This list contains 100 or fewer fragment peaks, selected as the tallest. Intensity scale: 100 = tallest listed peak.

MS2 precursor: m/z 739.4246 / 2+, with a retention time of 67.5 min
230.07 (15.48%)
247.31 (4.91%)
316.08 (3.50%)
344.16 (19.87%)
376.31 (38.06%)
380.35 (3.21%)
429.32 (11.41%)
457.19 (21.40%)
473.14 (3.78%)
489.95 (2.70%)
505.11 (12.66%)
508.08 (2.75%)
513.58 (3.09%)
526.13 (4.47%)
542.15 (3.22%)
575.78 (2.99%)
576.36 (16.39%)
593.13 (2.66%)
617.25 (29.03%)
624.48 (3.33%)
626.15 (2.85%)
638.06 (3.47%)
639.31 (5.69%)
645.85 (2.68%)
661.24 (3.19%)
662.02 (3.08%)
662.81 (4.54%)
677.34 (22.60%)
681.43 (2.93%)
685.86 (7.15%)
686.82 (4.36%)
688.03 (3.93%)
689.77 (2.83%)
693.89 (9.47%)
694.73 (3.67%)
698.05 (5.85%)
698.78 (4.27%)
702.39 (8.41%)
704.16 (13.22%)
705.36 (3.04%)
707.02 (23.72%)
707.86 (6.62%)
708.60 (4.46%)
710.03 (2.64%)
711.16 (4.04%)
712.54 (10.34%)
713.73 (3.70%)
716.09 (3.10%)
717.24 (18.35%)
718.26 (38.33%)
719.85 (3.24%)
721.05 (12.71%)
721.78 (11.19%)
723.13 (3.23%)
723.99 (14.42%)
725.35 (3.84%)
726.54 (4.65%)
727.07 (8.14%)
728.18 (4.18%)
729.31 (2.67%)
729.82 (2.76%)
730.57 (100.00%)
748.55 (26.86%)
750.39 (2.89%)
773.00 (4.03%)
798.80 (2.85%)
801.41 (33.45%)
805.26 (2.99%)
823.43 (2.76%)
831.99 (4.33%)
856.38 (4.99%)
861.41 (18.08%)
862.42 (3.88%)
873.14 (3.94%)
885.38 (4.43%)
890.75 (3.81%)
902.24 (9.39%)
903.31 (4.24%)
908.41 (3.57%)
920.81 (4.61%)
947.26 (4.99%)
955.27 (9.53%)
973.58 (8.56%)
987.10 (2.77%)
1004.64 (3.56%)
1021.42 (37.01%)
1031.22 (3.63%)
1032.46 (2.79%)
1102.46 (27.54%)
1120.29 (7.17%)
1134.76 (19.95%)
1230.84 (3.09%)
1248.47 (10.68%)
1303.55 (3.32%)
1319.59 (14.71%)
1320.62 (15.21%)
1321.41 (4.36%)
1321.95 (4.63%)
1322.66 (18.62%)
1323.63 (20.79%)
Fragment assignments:
376.31,y1 +K[TMT6plex]
505.11,y2 +E
576.36,y3 +A
677.34,y4 +T
748.55,y5 +A
861.41,y6 +I
1021.42,y7 +C[Carbamidomethyl]
1134.76,y8 +I
344.16,b1 +[TMT6plex]-N
457.19,b2 +I
617.25,b3 +C[Carbamidomethyl]
801.41,b5 +IA
902.24,b6 +T
973.58,b7 +A
1102.46,b8 +E
885.38,b6-NH3
316.08,a1
429.32,a2
702.39,a4
730.57,precursor-H2O++
862.42,y6 M+1
903.31,b6 M+1
Call: [TMT6plex]-NIC[Carbamidomethyl]IATAEK[TMT6plex] [99%]
Mods: a TMT 6/10/11-plex tag on the N-terminus, carbamidomethylation on C3 and a TMT 6/10/11-plex tag on K9 | Mass error: -2.0 ppm | Matched intensity: 49% | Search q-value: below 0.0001 | From protein: Metabotropic glutamate receptor 3 (Grm3, Q9QYS2) | Observed mass: 1476.835 Da | Residues whose order the peaks leave open: none

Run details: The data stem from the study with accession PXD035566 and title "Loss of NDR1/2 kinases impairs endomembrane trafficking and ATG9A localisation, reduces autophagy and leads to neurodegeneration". The sample analysed here came from Mus musculus. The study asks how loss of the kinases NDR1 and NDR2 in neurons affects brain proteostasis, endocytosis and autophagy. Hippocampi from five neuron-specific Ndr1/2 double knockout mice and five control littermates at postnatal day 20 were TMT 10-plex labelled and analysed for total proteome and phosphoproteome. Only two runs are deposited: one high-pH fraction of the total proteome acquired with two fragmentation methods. Sample details: strain: C57BL/6J background; material: hippocampus; time: postnatal day 20; extract: total proteome (phospho-enrichment flow-through), high-pH reversed-phase fraction; tmt mix: 5 control and 5 Ndr1/2 double knockout hippocampi; fraction: high-pH fraction 4. Protein digestion was performed with trypsin. Instrument = Orbitrap Eclipse; fragmentation = CID. The fragment scans are low resolution (about ±0.5 m/z).